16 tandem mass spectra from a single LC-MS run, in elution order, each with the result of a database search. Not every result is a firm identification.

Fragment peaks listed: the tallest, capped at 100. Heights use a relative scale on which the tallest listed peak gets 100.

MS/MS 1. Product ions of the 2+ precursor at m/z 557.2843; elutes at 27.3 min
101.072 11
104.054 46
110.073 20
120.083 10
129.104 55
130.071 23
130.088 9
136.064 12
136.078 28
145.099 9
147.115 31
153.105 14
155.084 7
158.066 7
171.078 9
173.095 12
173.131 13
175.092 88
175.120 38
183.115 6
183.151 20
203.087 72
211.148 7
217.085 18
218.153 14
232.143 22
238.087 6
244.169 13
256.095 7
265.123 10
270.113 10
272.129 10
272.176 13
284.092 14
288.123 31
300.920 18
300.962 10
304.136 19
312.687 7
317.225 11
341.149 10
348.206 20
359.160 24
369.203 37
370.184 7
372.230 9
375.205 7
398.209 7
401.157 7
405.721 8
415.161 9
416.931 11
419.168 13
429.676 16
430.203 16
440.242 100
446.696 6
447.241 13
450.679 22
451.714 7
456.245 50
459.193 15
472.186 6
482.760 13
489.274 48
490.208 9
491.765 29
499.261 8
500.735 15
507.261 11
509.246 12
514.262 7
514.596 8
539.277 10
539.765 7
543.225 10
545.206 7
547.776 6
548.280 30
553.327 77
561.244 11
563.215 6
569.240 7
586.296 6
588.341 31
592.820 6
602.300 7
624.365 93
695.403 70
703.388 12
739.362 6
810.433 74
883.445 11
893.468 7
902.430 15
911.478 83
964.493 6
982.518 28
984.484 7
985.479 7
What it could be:
  MATDAAIAHGR	99%
Explained intensity: 61%
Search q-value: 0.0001
Residues the ladder does not order: none
Peak labels:
104.054: immonium M
110.073: immonium H
145.099: int. AT-CO
155.084: int. AT-H2O
173.095: int. AT
175.092: a2
175.120: y1
203.087: b2
217.085: int. TD
232.143: y2
270.113: int. ATD-H2O
288.123: int. ATD
304.136: b3
312.687: y6++
348.206: y7++
359.160: int. ATDA
369.203: y3
401.157: b4-H2O
405.721: y8++
419.168: b4
440.242: y4
447.241: y9-H2O++
456.245: y9++
472.186: b5-H2O
482.760: y10-H2O++
490.208: b5
491.765: y10++
543.225: b6-H2O
548.280: p-H2O++
553.327: y5
561.244: b6
624.365: y6
695.403: y7
810.433: y8
893.468: y9-H2O
911.478: y9
982.518: y10

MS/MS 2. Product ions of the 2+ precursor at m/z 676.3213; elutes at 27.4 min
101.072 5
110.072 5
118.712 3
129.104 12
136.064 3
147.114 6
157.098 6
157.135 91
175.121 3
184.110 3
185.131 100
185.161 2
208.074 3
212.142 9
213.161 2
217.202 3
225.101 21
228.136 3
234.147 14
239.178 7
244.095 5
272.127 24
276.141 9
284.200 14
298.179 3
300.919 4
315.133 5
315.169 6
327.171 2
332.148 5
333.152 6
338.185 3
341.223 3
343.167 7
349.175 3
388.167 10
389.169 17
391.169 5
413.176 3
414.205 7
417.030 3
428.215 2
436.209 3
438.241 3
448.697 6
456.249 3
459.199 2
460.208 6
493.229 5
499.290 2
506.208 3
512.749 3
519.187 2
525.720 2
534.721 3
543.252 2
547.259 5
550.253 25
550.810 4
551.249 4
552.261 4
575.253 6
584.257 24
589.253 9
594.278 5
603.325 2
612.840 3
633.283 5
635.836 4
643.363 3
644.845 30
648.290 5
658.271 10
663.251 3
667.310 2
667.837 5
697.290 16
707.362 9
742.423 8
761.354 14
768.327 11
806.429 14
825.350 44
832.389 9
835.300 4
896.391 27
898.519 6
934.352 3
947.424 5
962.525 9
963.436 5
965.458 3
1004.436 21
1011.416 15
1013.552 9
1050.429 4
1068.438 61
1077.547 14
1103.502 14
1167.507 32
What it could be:
  AIVGDAGAM(ox)GGSDSK	99%
Explained intensity: 65%
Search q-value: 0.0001
Residues the ladder does not order: A1-I2
Peak labels:
129.104: y1-H2O
147.114: y1
157.098: int. VG
157.135: a2
185.131: b2
213.161: int. IV
234.147: y2
244.095: int. GDA
272.127: int. VGD
284.200: b3
315.133: int. DAGA
332.148: y3-NH3
341.223: b4
343.167: int. VGDA
349.175: y3
413.176: y9++
436.209: y4
438.241: b5-H2O
448.697: y10++
456.249: b5
493.229: y5
506.208: y11++
525.720: y12-H2O++
534.721: y12++
550.253: y6
552.261: y13-CH4SO++
575.253: y13-H2O++
584.257: y13++
667.310: p-H2O++
697.290: y7
761.354: y9-CH4SO
768.327: y8
825.350: y9
832.389: y10-CH4SO
896.391: y10
1004.436: y12-CH4SO
1011.416: y11
1050.429: y12-H2O
1068.438: y12
1103.502: y13-CH4SO
1167.507: y13
Apparently also in the isolation window: M(ox)KDGVVIM(ox)NASR (2+), giving y1 175.121, b2 276.141, b3 391.169, b5 547.259, y6 707.362, y7 806.429, y9 962.525, y10 1077.547

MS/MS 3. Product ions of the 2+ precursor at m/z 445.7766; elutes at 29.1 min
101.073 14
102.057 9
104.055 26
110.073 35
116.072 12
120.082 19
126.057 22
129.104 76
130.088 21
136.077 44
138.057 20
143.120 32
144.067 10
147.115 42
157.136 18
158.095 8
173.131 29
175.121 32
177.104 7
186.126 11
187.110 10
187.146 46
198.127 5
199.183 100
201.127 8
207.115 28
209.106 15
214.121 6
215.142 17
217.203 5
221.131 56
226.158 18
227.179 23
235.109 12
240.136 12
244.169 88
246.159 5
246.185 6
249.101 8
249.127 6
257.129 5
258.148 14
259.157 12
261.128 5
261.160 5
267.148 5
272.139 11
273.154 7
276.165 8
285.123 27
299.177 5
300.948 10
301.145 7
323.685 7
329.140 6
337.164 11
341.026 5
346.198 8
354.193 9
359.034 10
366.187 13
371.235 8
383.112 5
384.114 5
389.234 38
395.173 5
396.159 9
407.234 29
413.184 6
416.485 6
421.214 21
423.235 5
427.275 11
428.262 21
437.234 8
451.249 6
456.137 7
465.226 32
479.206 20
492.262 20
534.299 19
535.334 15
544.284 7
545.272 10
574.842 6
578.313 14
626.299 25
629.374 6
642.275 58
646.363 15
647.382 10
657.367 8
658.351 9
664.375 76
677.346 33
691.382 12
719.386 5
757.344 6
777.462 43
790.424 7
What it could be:
  LLEKYPK	98%
Explained intensity: 39%
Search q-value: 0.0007
Residues the ladder does not order: none
Peak labels:
102.057: immonium E
129.104: y1-H2O
130.088: y1-NH3
136.077: immonium Y
147.115: y1
199.183: a2
226.158: y2-H2O
227.179: b2
244.169: y2
323.685: y5-H2O++
371.235: int. LEK
389.234: y6++
407.234: y3
421.214: int. EKY
534.299: int. LEKY
535.334: y4
629.374: b5-H2O
646.363: y5-H2O
647.382: b5
664.375: y5
777.462: y6
Apparently also in the isolation window: AHQQLMGGVQHE (3+), giving b2 209.106, y2 285.123, b3 337.164, y3 413.184, b4 465.226, b5 578.313, y6 626.299, y7 757.344

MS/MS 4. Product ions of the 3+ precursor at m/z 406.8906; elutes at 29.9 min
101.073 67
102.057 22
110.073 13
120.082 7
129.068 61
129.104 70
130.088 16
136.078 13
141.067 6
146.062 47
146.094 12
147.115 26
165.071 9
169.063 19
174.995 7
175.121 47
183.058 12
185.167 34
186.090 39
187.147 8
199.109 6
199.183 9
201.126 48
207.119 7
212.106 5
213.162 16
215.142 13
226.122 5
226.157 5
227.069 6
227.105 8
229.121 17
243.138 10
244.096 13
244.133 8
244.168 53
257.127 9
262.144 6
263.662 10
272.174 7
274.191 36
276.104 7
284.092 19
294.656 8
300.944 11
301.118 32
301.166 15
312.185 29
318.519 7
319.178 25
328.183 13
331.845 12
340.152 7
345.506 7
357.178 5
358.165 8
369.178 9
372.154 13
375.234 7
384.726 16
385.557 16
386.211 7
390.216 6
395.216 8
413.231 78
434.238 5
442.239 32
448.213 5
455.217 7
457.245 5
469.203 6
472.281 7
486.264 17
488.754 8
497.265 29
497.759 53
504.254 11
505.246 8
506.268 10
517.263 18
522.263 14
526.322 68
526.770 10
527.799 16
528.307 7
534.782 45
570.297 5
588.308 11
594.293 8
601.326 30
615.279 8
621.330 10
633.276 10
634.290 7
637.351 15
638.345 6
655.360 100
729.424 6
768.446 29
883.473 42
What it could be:
  M(ox)QTLKPEIDK	90%
Explained intensity: 18%
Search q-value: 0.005
Residues the ladder does not order: M1-Q2, T3-L4, P6-E7
Peak labels:
101.073: immonium Q
102.057: immonium E
129.104: y1-H2O
130.088: y1-NH3
147.115: y1
212.106: b2-CH4SO
244.133: y2-H2O
262.144: y2
276.104: b2
301.166: y5++
375.234: y3
385.557: p-CH4SO+++
472.281: y8++
486.264: y4-H2O
527.799: y9-NH3++
601.326: y5
729.424: y6

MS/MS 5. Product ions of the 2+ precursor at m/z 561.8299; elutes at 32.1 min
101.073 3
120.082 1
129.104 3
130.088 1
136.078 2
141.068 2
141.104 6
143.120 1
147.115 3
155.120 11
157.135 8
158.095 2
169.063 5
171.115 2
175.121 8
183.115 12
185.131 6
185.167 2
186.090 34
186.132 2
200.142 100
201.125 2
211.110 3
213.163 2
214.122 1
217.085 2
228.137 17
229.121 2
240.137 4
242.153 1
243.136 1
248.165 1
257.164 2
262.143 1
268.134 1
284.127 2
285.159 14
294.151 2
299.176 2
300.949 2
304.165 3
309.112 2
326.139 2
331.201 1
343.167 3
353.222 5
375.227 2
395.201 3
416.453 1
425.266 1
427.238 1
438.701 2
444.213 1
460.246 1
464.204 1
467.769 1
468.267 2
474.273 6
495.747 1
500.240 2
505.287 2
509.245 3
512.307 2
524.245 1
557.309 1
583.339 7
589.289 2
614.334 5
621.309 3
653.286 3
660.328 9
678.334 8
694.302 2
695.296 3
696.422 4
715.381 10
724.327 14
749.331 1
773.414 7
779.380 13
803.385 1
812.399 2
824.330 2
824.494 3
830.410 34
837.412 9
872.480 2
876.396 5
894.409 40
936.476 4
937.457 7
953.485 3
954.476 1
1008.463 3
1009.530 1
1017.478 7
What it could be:
  IGQQIASHIR	90%
Explained intensity: 7%
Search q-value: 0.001
Residues the ladder does not order: A6-S7, H8-I9
Peak labels:
101.073: immonium Q
143.120: a2
158.095: y1-NH3
171.115: b2
175.121: y1
299.176: b3
425.266: y3
427.238: b4
467.769: y8-H2O++
468.267: y8-NH3++
505.287: y9++
583.339: y5
696.422: y6

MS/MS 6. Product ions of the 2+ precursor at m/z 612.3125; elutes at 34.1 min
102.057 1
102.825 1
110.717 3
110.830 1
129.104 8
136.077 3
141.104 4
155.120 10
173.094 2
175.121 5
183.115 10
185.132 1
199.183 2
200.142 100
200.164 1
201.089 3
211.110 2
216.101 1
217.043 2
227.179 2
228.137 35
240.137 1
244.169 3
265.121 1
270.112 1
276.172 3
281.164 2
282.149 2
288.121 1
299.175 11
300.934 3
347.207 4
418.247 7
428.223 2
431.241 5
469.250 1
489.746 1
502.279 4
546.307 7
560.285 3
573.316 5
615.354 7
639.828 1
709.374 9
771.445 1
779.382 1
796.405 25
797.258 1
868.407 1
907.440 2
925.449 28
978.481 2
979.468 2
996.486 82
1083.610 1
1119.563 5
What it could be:
  NIAESYQAATR	99%
Explained intensity: 80%
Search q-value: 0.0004
Residues the ladder does not order: N1-I2
Peak labels:
102.057: immonium E
136.077: immonium Y
173.094: int. AT
175.121: y1
185.132: int. IA
200.142: a2
201.089: int. AE
211.110: b2-NH3
228.137: b2
270.112: int. AES-H2O
276.172: y2
281.164: b3-H2O
282.149: b3-NH3
288.121: int. AES
299.175: b3
347.207: y3
418.247: y4
428.223: b4
489.746: y9-H2O++
546.307: y5
709.374: y6
779.382: y7-NH3
796.405: y7
907.440: y8-H2O
925.449: y8
978.481: y9-H2O
979.468: y9-NH3
996.486: y9

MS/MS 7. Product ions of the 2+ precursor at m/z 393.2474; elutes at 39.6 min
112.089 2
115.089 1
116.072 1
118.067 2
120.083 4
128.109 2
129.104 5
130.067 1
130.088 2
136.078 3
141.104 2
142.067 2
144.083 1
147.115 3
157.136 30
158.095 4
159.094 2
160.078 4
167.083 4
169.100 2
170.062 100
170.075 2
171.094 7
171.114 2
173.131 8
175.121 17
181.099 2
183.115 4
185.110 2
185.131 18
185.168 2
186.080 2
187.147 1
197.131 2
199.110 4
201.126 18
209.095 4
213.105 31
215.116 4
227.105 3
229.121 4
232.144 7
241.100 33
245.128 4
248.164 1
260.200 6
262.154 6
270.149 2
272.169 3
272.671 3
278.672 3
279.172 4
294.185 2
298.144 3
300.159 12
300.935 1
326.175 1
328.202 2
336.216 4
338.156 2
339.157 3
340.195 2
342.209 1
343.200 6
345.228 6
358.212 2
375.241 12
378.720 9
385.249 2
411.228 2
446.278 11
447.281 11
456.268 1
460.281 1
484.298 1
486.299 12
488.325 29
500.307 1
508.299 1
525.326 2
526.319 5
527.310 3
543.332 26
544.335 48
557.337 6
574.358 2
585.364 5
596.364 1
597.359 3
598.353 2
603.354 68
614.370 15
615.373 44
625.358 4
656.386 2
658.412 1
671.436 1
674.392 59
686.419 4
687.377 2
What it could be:
  VTVPEIK	90%
Explained intensity: 8%
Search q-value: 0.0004
Protein's organism: Leuconostoc gasicomitatum
Residues the ladder does not order: P4-E5
Peak labels:
129.104: y1-H2O
130.088: y1-NH3
147.115: y1
173.131: a2
183.115: b2-H2O
201.126: b2
260.200: y2
486.299: y4
585.364: y5
686.419: y6
Apparently also in the isolation window: IADLISR (2+), giving y1 175.121, b2 185.131, y2 262.154, b3 300.159, y3 375.241, y4 488.325, y5 603.354, y6 674.392

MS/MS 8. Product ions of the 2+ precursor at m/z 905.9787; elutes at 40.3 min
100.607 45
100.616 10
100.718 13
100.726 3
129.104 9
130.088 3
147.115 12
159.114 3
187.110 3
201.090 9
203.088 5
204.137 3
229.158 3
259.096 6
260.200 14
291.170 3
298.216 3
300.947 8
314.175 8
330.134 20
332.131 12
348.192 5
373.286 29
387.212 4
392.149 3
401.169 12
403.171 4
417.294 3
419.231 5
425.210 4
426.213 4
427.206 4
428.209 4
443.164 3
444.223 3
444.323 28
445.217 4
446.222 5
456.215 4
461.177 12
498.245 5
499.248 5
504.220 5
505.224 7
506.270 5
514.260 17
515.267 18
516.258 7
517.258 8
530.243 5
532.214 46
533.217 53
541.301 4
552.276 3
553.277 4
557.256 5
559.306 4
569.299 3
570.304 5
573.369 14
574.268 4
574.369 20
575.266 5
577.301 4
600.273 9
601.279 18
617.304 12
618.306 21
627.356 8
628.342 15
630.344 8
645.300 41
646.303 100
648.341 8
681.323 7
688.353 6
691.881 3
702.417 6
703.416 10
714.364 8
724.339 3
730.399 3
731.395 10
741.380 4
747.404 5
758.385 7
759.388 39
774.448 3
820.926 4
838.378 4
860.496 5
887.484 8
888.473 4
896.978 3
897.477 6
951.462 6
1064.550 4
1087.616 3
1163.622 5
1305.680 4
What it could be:
  AVEETGHNILVAASAGSGK	90%
Explained intensity: 11%
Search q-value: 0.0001
Residues the ladder does not order: A1-V2, T5-H7, A13-S14
Peak labels:
129.104: y1-H2O
130.088: y1-NH3
147.115: y1
187.110: y2-NH3
204.137: y2
291.170: y3
348.192: y4
419.231: y5
577.301: y7
648.341: y8
688.353: b14-NH3++
691.881: y15++
724.339: b7
747.404: y9
820.926: y17++
838.378: b8
860.496: y10
896.978: p-H2O++
897.477: p-H2O++ iso1
951.462: b9
1064.550: b10
1087.616: y12
1163.622: b11

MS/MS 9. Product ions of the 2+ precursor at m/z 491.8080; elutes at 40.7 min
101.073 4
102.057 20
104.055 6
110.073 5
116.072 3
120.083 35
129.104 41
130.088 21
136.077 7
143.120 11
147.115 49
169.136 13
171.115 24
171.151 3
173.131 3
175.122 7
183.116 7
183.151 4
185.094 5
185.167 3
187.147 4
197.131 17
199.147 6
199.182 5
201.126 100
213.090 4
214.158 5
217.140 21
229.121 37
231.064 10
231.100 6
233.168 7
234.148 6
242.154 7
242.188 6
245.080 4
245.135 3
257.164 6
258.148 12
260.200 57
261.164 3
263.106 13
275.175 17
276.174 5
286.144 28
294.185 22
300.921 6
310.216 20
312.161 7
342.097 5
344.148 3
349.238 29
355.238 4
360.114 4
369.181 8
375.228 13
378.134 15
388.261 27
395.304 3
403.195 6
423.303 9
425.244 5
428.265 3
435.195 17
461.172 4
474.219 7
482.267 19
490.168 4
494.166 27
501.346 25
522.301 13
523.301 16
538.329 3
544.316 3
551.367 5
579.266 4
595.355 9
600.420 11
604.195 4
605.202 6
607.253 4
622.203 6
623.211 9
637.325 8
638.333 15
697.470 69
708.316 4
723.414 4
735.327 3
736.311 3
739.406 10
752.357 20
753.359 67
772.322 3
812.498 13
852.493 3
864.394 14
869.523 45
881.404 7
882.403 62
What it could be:
  IGDPVIIQK	99%
Explained intensity: 37%
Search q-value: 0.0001
Protein's organism: Leuconostoc gasicomitatum
Residues the ladder does not order: none
Peak labels:
101.073: immonium Q
129.104: y1-H2O
130.088: y1-NH3
143.120: a2
147.115: y1
171.115: b2
257.164: y2-H2O
258.148: a3
275.175: y2
286.144: b3
310.216: int. PVI
312.161: int. DPV
349.238: y6++
355.238: int. IIQ
369.181: int. GDPV
388.261: y3
423.303: int. PVII
425.244: int. DPVI
482.267: b5
501.346: y4
595.355: b6
600.420: y5
697.470: y6
812.498: y7
852.493: y8-NH3
869.523: y8
Apparently also in the isolation window: VEDDFDIK (2+), giving b2 229.121, y2 260.200, b3 344.148, y3 375.228, y4 522.301, y5 637.325, y6 752.357, y7 881.404

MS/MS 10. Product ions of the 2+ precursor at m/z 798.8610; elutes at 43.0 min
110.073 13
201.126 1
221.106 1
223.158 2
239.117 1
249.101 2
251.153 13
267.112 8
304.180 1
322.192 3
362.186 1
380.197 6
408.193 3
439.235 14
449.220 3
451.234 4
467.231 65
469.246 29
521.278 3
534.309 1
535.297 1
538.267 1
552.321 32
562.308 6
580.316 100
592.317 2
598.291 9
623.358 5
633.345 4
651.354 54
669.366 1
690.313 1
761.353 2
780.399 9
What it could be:
  AADM(ox)ANFVAGANEDGK	60%
Peak labels:
690.313: y7
761.353: y8

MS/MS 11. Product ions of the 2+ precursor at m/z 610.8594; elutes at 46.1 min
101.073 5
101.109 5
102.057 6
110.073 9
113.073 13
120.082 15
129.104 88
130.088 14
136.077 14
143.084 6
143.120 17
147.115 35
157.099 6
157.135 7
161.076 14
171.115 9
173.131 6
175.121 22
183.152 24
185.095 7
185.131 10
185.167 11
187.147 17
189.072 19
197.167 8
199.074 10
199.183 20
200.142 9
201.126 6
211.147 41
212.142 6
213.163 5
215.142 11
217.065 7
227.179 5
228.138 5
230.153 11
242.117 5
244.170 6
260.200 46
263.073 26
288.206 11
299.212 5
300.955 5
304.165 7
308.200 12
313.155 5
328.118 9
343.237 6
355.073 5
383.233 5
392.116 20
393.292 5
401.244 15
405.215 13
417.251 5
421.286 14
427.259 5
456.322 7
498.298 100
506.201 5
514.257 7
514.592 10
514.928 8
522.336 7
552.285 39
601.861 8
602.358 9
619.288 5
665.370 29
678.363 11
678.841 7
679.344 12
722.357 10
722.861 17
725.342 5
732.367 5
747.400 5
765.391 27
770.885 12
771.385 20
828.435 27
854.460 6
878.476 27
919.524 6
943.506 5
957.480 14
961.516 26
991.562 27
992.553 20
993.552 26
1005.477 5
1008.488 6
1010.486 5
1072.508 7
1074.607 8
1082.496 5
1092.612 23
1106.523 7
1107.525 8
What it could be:
  KTILSTMADIK	99%
Explained intensity: 27%
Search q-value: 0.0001
Protein's organism: Leuconostoc gasicomitatum
Residues the ladder does not order: T6-D9
Peak labels:
101.109: a1
129.104: y1-H2O
130.088: y1-NH3
147.115: y1
212.142: b2-H2O
230.153: b2
260.200: y2
343.237: b3
456.322: b4
678.363: y6
765.391: y7
878.476: y8
943.506: b9-H2O
961.516: b9
991.562: y9
1074.607: b10
1092.612: y10

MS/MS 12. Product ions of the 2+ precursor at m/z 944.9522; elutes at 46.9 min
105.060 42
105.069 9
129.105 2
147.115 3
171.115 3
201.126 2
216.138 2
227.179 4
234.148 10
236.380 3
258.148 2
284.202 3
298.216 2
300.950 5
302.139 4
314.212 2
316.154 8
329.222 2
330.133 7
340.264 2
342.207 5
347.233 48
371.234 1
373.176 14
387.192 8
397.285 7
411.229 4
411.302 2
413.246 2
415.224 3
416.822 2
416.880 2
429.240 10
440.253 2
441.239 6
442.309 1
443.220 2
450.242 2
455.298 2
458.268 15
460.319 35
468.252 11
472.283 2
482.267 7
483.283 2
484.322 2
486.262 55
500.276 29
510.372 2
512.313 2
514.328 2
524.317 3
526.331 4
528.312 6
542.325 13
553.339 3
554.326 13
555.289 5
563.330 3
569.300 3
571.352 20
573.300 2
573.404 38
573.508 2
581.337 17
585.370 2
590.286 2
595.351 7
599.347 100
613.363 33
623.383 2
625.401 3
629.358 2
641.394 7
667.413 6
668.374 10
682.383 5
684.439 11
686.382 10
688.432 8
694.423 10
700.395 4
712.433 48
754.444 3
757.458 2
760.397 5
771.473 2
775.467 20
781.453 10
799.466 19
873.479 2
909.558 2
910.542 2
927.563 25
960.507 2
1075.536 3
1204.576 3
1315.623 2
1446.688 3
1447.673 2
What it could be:
  DDVLNQEDSLGLNEAEK	90%
Explained intensity: 5%
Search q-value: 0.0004
Protein's organism: Leuconostoc gasicomitatum
Residues the ladder does not order: D1-V3, N5-Q6, G11-L12, N13-E16
Peak labels:
129.105: y1-H2O
147.115: y1
258.148: y2-H2O
302.139: a3
330.133: b3
415.224: a4
443.220: b4
590.286: y5
760.397: y7
873.479: y8
960.507: y9
1075.536: y10
1204.576: y11
1315.623: y12-NH3
1446.688: y13

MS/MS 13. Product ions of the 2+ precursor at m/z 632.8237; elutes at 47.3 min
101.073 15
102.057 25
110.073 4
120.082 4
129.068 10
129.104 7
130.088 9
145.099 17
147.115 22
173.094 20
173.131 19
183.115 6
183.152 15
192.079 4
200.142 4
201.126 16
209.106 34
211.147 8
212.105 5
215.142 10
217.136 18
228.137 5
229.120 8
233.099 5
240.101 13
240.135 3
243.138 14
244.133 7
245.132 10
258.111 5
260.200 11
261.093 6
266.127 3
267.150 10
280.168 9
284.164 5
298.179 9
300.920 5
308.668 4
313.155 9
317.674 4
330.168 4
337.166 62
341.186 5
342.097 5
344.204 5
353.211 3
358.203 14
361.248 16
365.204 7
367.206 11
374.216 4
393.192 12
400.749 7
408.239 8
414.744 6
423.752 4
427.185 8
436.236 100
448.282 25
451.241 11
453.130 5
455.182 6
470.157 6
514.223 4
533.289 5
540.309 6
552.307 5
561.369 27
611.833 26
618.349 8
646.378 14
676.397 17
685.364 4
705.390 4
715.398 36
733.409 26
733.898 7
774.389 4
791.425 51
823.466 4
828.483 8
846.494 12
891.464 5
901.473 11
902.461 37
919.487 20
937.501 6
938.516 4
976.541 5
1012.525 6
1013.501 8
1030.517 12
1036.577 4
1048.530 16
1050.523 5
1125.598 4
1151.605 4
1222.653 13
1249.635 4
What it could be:
  MEIWSEQTIK	90%
Explained intensity: 11%
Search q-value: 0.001
Residues the ladder does not order: M1-E2, E6-Q7
Peak labels:
101.073: immonium Q
102.057: immonium E
129.104: y1-H2O
130.088: y1-NH3
147.115: y1
233.099: a2
260.200: y2
261.093: b2
361.248: y3
618.349: y5
705.390: y6
891.464: y7
Apparently also in the isolation window: AHQVPLSLEQNDLSTLK (3+), giving b2 209.106, b3 337.166, b4 436.236, y4 448.282, b5 533.289, y5 561.369, b6 646.378, y6 676.397, b7 733.409, b8 846.494

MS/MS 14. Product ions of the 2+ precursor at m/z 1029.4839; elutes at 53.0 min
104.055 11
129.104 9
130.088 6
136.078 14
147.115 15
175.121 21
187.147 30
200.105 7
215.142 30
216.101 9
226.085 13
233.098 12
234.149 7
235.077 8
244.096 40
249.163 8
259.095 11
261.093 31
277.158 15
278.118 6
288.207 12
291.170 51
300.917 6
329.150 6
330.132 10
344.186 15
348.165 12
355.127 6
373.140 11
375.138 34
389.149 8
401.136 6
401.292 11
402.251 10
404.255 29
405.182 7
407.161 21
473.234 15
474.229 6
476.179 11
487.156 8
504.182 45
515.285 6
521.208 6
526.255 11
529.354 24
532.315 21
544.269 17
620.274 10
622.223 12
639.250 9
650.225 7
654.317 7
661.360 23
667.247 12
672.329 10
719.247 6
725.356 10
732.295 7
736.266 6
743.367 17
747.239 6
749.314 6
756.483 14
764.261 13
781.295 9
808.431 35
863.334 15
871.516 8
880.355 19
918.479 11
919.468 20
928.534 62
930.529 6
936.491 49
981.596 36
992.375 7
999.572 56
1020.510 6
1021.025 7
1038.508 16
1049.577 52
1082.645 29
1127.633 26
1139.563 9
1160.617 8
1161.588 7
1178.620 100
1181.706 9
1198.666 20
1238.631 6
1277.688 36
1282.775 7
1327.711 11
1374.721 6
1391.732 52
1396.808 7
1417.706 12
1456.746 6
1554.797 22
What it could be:
  MENEYNVEIQFEQIGSK	90%
Explained intensity: 55%
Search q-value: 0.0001
Residues the ladder does not order: M1-E2
Peak labels:
104.055: immonium M
129.104: y1-H2O
130.088: y1-NH3
136.078: immonium Y
147.115: y1
216.101: int. EN-CO
226.085: int. EN-H2O
233.098: a2
234.149: y2
244.096: int. EN
261.093: b2
278.118: int. YN
291.170: y3
355.127: int. ENE-H2O
373.140: int. ENE
375.138: b3
389.149: int. NEY-H2O
404.255: y4
405.182: int. QFE
407.161: int. NEY
487.156: b4-NH3
504.182: b4
515.285: y5-NH3
521.208: int. NEYN
532.315: y5
639.250: a5
650.225: b5-NH3
661.360: y6
667.247: b5
764.261: b6-NH3
781.295: b6
808.431: y7
863.334: b7-NH3
880.355: b7
918.479: y8-H2O
919.468: y8-NH3
936.491: y8
992.375: b8-NH3
1049.577: y9
1160.617: y10-H2O
1161.588: y10-NH3
1178.620: y10
1277.688: y11
1391.732: y12
1554.797: y13

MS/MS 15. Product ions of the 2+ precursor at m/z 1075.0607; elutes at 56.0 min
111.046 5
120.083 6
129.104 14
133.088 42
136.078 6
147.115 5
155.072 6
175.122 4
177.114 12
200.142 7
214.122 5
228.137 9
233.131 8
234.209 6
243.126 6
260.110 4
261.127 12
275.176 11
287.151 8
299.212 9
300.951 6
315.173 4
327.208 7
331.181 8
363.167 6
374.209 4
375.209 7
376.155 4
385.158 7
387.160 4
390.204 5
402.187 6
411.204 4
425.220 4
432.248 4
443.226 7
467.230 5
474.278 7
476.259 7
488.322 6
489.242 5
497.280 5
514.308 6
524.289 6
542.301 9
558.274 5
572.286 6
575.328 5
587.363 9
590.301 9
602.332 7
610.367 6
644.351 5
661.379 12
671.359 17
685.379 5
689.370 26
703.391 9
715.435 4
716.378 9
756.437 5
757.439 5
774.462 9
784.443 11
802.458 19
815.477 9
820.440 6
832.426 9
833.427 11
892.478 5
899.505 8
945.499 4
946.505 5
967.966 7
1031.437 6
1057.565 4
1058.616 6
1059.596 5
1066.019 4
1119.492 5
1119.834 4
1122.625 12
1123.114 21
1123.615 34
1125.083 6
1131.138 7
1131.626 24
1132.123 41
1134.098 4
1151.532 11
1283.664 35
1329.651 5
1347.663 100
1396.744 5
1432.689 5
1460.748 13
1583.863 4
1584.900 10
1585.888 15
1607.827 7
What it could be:
  VGGLSGAFIPVSEDAGM(ox)IDAVK	90%
Explained intensity: 39%
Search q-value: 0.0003
Residues the ladder does not order: V1-G3, S5-A7, S12-D14, A15-I18, D19-V21
Peak labels:
120.083: immonium F
129.104: a2
147.115: y1
214.122: b3
228.137: int. GGL
299.212: y3-H2O
315.173: int. GGLS
327.208: b4
376.155: int. M(ox)ID
432.248: y4
514.308: a7
524.289: b7-H2O
542.301: b7
661.379: a8
671.359: b8-H2O
689.370: b8
756.437: y8-CH4SO
774.462: a9
784.443: b9-H2O
802.458: b9
820.440: y8
899.505: b10
1151.532: y11
1283.664: y13-CH4SO
1329.651: y13-H2O
1347.663: y13
1396.744: y14-CH4SO
1460.748: y14
1607.827: y15

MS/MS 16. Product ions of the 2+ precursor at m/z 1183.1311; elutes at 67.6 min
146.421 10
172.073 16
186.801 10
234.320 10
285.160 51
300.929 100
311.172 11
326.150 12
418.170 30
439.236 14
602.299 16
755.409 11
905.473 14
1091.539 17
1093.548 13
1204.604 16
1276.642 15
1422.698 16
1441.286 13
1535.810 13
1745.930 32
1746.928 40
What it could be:
  NGIYTAPILFALADSEVQESVK	90%
Explained intensity: 48%
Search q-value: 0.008
Protein's organism: Leuconostoc gasicomitatum
Residues the ladder does not order: N1-G2, Y4-A6, P7-I8, F10-A11, A13-D14, S15-K22
Peak labels:
172.073: b2
285.160: b3
602.299: b6-H2O
905.473: y8
1091.539: y10
1204.604: y11
1422.698: y13
1535.810: y14
1745.930: y16
1746.928: y16 iso1

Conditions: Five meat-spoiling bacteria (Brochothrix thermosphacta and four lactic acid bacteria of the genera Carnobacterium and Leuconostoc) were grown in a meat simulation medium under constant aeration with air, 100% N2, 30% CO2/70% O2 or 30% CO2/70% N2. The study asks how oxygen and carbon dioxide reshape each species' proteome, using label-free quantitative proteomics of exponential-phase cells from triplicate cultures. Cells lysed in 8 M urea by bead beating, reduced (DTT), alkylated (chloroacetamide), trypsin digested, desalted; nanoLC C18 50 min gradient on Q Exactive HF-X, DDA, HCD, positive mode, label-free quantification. Sample conditions: material: bacterial cells; medium: meat simulation medium; time: exponential growth phase. The protease used was trypsin. How were the spectra acquired? On Q Exactive HF-X, using HCD.